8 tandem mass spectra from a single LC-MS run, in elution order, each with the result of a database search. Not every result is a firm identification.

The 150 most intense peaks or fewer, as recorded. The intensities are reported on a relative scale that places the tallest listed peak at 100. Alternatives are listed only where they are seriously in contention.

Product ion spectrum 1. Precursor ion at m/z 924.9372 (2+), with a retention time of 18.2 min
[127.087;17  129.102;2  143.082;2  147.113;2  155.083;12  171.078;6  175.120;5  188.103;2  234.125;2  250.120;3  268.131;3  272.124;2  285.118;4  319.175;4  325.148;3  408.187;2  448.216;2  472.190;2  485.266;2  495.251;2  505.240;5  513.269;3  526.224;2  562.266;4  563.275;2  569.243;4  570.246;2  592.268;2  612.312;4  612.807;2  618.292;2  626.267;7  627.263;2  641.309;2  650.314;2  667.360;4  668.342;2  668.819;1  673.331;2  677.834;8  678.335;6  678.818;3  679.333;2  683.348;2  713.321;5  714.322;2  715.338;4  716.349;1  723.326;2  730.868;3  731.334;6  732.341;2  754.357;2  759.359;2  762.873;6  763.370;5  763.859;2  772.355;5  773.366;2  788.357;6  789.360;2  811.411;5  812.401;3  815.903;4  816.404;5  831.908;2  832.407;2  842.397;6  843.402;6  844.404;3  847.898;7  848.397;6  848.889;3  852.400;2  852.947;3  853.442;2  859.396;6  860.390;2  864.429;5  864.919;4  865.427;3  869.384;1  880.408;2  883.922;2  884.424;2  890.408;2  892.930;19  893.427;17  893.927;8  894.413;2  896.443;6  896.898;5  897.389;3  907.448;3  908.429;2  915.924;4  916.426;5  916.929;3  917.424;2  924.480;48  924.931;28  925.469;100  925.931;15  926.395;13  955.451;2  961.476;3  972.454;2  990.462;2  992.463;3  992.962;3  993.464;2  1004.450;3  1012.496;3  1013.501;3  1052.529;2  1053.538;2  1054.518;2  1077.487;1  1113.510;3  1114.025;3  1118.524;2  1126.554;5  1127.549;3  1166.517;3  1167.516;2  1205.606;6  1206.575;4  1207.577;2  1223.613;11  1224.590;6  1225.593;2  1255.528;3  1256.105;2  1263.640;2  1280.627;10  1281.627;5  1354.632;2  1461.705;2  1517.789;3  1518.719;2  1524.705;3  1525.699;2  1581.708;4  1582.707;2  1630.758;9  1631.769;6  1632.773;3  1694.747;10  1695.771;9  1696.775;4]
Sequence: GPP[+15.9949]GPM[+15.9949]GPP[+15.9949]GLAGPP[+15.9949]GESGR
Probability correct: 45%
Close rivals: GPP[+15.9949]GP[+15.9949]MGPP[+15.9949]GLAGPP[+15.9949]GESGR, 25%
These differ only in where the modification sits.
Precursor neutral mass: 1847.860 Da
Annotation (top candidate): a2 = 127.087, internal P[+15.9949]G-CO = 143.082, b2 = 155.083, internal P[+15.9949]G = 171.078, y1 = 175.120, b3-H2O = 250.120, b3 = 268.131, y3 = 319.175, b4 = 325.148, y4 = 448.216, internal P[+15.9949]GPM[+15.9949]G = 472.190, y5 = 505.240, b7-CH4SO = 562.266, b6 = 569.243, b6 iso1 = 570.246, y13^2 = 612.312, y6 = 618.292, b7 = 626.267, y7 = 715.338, b8 = 723.326, y16-CH4SO^2 = 730.868, y8-H2O = 754.357, y16^2 = 762.873, y16^2 iso1 = 763.370, y8 = 772.355, y18-CH4SO^2 = 815.903, y18-CH4SO^2 iso1 = 816.404, y9 = 843.402, y9 iso1 = 844.404, y18^2 = 847.898, y18^2 iso1 = 848.397, y19-CH4SO^2 = 864.429, y19^2 = 896.443, precursor-H2O^2 = 915.924, precursor-H2O^2 iso1 = 916.426, precursor-H2O^2 iso2 = 916.929, precursor-H2O^2 iso3 = 917.424, precursor^2 = 924.931, y11 = 1013.501, y12 = 1126.554, y12 iso1 = 1127.549, y13-H2O = 1205.606, y13-NH3 = 1206.575, y13-NH3 iso1 = 1207.577, y13 = 1223.613, y14 = 1280.627, y14 iso1 = 1281.627, y16 = 1524.705, y16 iso1 = 1525.699, y17 = 1581.708, y17 iso1 = 1582.707

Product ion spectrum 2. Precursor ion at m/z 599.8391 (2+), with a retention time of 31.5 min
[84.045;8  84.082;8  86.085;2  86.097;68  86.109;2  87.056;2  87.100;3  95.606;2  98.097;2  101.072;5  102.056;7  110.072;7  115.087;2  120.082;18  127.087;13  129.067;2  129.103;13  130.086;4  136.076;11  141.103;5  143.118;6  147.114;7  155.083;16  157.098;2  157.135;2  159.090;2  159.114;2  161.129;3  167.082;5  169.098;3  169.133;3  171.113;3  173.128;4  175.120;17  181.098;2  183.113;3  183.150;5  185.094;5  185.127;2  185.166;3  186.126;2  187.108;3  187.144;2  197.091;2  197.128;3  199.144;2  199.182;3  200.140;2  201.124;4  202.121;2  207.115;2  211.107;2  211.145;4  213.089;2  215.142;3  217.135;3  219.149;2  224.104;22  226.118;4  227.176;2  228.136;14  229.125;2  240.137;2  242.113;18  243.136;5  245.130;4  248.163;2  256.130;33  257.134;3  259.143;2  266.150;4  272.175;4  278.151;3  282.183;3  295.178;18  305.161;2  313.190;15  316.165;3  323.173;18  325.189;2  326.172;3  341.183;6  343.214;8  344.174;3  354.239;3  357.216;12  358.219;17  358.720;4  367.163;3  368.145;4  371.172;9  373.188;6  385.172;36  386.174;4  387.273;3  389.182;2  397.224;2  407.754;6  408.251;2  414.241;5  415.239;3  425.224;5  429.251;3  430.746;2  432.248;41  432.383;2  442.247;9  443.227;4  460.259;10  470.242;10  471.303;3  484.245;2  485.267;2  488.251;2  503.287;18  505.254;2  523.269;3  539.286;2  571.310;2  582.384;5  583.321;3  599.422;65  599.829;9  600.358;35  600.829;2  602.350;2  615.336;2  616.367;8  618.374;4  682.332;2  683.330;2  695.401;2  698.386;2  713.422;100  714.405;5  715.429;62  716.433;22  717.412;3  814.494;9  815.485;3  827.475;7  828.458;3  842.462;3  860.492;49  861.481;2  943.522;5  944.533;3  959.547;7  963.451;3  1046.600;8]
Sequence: [+27.9949]-NIEVPFKPAR
Probability correct: 65%
Precursor neutral mass: 1197.664 Da
Annotation: immonium E-H2O = 84.045, immonium K-NH3 = 84.082, immonium L/I = 86.097, immonium N = 87.056, immonium L/I iso1 = 87.100, immonium E = 102.056, immonium F = 120.082, y1 = 175.120, a2 = 228.136, b2 = 256.130, b2 iso1 = 257.134, internal EVP = 326.172, y3 = 343.214, y6^2 = 358.219, y6^2 iso1 = 358.720, b3-H2O = 367.163, b3-NH3 = 368.145, b3 = 385.172, b3 iso1 = 386.174, y7^2 = 407.754, y4 = 471.303, b4 = 484.245, y5 = 618.374, y6 = 715.429, y6 iso1 = 716.433, y7 = 814.494

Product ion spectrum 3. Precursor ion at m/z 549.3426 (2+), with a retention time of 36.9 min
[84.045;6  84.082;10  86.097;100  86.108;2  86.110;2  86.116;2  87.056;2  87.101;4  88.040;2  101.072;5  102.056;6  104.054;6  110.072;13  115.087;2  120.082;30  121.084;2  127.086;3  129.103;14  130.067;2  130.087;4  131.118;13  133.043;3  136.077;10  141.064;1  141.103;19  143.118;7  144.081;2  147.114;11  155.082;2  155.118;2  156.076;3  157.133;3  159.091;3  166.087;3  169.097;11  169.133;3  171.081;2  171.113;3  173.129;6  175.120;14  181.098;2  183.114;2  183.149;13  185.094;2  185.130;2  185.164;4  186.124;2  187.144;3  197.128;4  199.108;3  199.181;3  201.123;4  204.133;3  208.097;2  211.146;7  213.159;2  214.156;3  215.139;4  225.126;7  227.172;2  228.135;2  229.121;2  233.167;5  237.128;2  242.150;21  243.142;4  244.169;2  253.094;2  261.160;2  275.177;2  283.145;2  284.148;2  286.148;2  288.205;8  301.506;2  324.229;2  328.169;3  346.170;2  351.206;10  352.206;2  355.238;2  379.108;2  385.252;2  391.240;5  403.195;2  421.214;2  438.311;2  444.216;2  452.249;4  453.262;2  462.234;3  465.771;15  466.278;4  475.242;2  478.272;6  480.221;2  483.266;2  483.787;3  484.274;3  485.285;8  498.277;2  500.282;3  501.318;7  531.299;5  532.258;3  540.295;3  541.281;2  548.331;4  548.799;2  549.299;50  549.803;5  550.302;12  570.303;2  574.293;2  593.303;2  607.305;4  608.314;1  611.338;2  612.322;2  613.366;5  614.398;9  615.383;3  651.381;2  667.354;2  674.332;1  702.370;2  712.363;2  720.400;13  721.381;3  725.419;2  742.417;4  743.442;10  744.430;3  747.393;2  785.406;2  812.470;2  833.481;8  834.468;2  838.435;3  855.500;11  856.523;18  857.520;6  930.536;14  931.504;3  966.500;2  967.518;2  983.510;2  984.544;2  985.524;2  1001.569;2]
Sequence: LQIEIGK[+27.9949]LR
Probability correct: 90%
Precursor neutral mass: 1096.671 Da
Annotation: immonium E-H2O = 84.045, immonium L/I = 86.097, immonium Q = 101.072, immonium E = 102.056, y1 = 175.120, a2 = 214.156, b2-NH3 = 225.126, b2 = 242.150, y2 = 288.205, b3 = 355.238, y8-H2O^2 = 483.787, b4 = 484.274, y4 = 501.318, y5 = 614.398, y6-H2O = 725.419, y6 = 743.442, y7 = 856.523, y7 iso1 = 857.520

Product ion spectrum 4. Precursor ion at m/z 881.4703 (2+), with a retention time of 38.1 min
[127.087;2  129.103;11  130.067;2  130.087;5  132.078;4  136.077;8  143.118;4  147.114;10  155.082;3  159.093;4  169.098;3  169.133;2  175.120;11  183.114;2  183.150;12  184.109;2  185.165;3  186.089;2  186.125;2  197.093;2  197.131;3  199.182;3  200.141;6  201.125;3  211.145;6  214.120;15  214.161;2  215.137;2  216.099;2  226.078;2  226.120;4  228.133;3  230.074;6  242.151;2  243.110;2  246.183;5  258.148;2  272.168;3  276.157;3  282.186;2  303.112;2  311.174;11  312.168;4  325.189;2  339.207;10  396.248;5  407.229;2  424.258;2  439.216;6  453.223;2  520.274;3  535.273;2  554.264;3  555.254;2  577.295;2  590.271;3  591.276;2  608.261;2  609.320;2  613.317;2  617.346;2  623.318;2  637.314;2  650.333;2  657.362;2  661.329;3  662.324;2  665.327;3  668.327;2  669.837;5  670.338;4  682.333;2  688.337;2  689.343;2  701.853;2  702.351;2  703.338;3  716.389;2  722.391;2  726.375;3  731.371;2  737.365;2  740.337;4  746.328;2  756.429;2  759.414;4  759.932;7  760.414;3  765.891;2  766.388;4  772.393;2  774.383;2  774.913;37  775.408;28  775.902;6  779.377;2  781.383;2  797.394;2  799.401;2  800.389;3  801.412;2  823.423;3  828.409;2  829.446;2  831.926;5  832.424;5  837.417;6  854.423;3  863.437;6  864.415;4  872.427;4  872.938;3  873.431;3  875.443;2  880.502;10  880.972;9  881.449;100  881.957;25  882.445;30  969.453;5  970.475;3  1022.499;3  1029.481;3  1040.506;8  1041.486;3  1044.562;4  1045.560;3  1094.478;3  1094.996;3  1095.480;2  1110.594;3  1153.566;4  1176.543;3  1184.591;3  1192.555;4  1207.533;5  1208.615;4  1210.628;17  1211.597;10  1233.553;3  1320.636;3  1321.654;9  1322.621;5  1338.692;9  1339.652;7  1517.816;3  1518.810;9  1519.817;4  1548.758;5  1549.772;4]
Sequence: VNPIQGLASK[+14.0157]WDYEK
Probability correct: 85%
Precursor neutral mass: 1760.926 Da
Annotation: y1-H2O = 129.103, y1-NH3 = 130.087, immonium Y = 136.077, y1 = 147.114, immonium W = 159.093, internal PI-CO = 183.150, internal QG = 186.089, a2 = 186.125, b2-NH3 = 197.093, internal PI = 211.145, b2 = 214.120, internal IQ = 242.151, y2-H2O = 258.148, y2 = 276.157, b3 = 311.174, internal NPI = 325.189, internal PIQ = 339.207, b4-NH3 = 407.229, b4 = 424.258, y3 = 439.216, y9^2 = 577.295, y11-NH3^2 = 661.329, y11^2 = 669.837, y11^2 iso1 = 670.338, y12^2 = 726.375, y5 = 740.337, y13-H2O^2 = 765.891, y13-NH3^2 = 766.388, y13^2 = 774.913, y13^2 iso1 = 775.408, y13^2 iso2 = 775.902, b14-H2O^2 = 799.401, y14-NH3^2 = 823.423, y14^2 = 831.926, y14^2 iso1 = 832.424, y6-H2O = 864.415, y7 = 969.453, y8-H2O = 1022.499, y8 = 1040.506, y9 = 1153.566, y10 = 1210.628, y11-H2O = 1320.636, y11-NH3 = 1321.654, y11 = 1338.692

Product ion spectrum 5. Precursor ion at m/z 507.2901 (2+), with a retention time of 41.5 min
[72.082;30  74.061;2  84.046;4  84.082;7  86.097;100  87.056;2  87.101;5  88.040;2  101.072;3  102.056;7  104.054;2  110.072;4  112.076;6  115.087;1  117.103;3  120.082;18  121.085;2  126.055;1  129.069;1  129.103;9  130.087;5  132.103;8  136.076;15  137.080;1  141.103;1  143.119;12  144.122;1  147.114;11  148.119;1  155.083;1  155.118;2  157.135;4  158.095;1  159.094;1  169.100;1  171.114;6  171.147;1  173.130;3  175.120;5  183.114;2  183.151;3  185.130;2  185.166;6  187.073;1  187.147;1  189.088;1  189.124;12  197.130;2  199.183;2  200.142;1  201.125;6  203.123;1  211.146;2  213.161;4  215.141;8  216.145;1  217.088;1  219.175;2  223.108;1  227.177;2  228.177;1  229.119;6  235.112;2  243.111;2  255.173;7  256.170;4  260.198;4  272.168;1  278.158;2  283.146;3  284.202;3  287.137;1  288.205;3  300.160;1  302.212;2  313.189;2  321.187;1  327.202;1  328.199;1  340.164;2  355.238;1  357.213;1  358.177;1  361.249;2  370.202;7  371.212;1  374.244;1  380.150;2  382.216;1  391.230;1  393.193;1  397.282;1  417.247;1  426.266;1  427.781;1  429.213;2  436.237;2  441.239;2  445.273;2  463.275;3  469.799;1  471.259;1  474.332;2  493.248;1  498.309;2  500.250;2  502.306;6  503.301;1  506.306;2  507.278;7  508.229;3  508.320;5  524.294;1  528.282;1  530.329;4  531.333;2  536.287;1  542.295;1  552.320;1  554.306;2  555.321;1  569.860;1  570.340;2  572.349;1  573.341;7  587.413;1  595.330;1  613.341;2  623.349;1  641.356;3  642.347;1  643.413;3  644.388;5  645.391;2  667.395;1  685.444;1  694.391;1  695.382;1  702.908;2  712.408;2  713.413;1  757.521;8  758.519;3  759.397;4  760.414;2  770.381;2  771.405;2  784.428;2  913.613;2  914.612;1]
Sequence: [+27.9949]-ILDAAGANLK
Probability correct: 75%
Precursor neutral mass: 1012.566 Da
Annotation: immonium K-NH3 = 84.082, immonium L/I = 86.097, immonium N = 87.056, immonium L/I iso1 = 87.101, immonium D = 88.040, y1-H2O = 129.103, y1-NH3 = 130.087, y1 = 147.114, a2 = 227.177, internal GAN = 243.111, b2 = 255.173, y2 = 260.198, internal LDA = 300.160, y3-NH3 = 357.213, b3 = 370.202, y3 = 374.244, b4 = 441.239, y5 = 502.306, y6 = 573.341, y7 = 644.388, y7 iso1 = 645.391, y8 = 759.397

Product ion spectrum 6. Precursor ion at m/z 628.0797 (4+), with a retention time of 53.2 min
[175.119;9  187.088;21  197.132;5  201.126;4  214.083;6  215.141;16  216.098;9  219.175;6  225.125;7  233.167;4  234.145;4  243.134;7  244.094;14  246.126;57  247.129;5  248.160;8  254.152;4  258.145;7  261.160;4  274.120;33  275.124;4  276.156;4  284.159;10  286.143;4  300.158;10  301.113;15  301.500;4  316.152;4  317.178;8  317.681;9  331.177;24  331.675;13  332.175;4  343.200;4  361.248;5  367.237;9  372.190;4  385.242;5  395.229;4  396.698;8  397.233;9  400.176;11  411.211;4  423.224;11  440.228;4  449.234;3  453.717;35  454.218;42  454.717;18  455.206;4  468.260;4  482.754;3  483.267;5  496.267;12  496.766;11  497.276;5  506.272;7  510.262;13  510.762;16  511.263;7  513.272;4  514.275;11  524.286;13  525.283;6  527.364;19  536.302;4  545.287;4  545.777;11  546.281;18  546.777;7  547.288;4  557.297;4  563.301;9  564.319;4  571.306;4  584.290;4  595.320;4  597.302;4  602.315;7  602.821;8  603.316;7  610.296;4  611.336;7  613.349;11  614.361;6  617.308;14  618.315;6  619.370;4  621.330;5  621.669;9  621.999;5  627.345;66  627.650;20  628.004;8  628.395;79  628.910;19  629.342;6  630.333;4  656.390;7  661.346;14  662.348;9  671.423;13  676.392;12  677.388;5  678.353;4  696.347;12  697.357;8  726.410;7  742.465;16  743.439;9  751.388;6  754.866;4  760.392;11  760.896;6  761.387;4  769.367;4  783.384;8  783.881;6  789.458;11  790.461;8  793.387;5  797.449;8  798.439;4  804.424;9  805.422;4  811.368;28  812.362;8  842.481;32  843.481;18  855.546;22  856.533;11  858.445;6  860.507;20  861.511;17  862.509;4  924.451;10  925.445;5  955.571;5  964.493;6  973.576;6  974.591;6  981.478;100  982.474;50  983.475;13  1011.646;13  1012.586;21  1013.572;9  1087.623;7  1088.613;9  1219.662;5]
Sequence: [+57.0215]-HLISTHFAPGDFQGFALVNPQR
Probability correct: 25%
Close rivals: HLISTH[+57.0215]FAPGDFQGFALVNPQR, 5%; H[+57.0215]LISTHFAPGDFQGFALVNPQR, 5%
These differ only in where the modification sits.
Precursor neutral mass: 2508.290 Da
Annotation (top candidate): y1 = 175.119, b8^2 = 482.754, y4-H2O = 496.267, y4 = 514.275, y5 = 613.349, b11^2 = 617.308, y11-NH3^2 = 630.333, y12^2 = 696.347, b13^2 = 754.866, b14^2 = 783.384, b14^2 iso1 = 783.881, y7 = 797.449, b8 = 964.493

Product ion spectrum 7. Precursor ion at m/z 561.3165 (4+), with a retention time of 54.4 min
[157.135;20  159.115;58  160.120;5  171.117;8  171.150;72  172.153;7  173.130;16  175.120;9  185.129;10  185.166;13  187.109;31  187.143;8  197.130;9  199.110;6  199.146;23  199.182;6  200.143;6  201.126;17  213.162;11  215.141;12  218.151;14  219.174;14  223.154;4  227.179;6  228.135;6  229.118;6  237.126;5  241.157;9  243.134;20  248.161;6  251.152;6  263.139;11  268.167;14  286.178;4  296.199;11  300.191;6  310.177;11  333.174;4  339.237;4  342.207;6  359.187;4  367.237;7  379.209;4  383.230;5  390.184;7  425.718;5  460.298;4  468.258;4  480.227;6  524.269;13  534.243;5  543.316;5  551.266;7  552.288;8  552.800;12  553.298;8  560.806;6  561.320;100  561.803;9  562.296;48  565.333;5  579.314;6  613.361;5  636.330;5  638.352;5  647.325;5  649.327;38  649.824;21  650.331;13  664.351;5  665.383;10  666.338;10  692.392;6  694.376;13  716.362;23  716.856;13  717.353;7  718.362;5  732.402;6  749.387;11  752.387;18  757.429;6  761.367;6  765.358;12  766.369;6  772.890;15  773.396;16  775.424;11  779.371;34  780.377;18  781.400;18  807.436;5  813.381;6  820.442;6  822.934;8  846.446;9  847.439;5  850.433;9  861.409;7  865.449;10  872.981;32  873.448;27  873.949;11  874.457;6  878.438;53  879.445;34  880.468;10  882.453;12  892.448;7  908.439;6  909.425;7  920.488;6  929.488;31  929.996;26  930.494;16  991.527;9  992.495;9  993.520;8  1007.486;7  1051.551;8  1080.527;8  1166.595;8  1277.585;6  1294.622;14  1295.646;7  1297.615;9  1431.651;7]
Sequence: VVSVLTVLHQDWLNGK[+14.0157]EYK
Probability correct: 65%
Close rivals: VVSVLTVLHQDWLNGKE[+14.0157]YK, 25%
These differ only in where the modification sits.
Precursor neutral mass: 2241.237 Da
Annotation (top candidate): a2 = 171.150, a2 iso1 = 172.153, b2 = 199.146, b3-H2O = 268.167, b3 = 286.178, internal SVL = 300.191, y2 = 310.177, b4-H2O = 367.237, internal LHQ = 379.209, y5 = 638.352, y11^2 = 716.362, y6 = 752.387, y12^2 = 772.890, y12^2 iso1 = 773.396, b15-NH3^2 = 822.934, y15-H2O^2 = 920.488, y15^2 = 929.488, y15^2 iso1 = 929.996, y15^2 iso2 = 930.494, y8 = 1051.551, y9 = 1166.595, y10 = 1294.622

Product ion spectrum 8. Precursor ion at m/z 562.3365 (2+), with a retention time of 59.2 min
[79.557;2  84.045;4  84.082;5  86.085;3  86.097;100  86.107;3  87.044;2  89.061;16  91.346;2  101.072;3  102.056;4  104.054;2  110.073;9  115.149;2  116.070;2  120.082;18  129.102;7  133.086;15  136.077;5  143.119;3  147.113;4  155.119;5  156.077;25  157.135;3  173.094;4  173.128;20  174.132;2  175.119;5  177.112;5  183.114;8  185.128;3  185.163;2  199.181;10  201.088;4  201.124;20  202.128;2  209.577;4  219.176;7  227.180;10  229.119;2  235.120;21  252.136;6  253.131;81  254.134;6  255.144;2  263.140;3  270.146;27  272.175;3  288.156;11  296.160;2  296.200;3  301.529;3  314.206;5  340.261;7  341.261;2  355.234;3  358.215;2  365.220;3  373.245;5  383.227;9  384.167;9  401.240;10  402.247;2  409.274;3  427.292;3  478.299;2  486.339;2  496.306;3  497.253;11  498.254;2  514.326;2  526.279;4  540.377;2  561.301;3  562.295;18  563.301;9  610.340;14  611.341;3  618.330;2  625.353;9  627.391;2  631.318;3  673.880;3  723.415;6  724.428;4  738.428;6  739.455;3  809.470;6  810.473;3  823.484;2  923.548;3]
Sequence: LSSLIILMPH
Probability correct: 99%
Precursor neutral mass: 1122.658 Da
Annotation: immonium L/I = 86.097, immonium M = 104.054, immonium H = 110.073, y1 = 156.077, a2 = 173.128, a2 iso1 = 174.132, b2-H2O = 183.114, b2 = 201.124, b2 iso1 = 202.128, y2-H2O = 235.120, y2 = 253.131, y2 iso1 = 254.134, b3-H2O = 270.146, b3 = 288.156, internal SLI-H2O = 296.200, internal SLI = 314.206, internal LII = 340.261, internal LII iso1 = 341.261, internal ILM = 358.215, a4 = 373.245, b4-H2O = 383.227, y3 = 384.167, b4 = 401.240, b4 iso1 = 402.247, internal SLII = 427.292, y4 = 497.253, y4 iso1 = 498.254, b5 = 514.326, y5 = 610.340, y5 iso1 = 611.341, y6 = 723.415, y8 = 923.548

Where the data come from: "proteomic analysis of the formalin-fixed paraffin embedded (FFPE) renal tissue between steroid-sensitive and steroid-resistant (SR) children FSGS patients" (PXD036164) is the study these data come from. The sample comes from Homo sapiens. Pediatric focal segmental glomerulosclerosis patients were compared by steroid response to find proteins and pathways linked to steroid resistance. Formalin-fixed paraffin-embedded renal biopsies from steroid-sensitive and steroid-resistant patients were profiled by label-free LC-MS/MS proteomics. Conditions of this sample: material: kidney biopsy, formalin-fixed paraffin-embedded; clinical group: focal segmental glomerulosclerosis (children). Proteolysis was carried out with trypsin. Spectra were acquired by HCD fragmentation; the instrument was Q Exactive HF.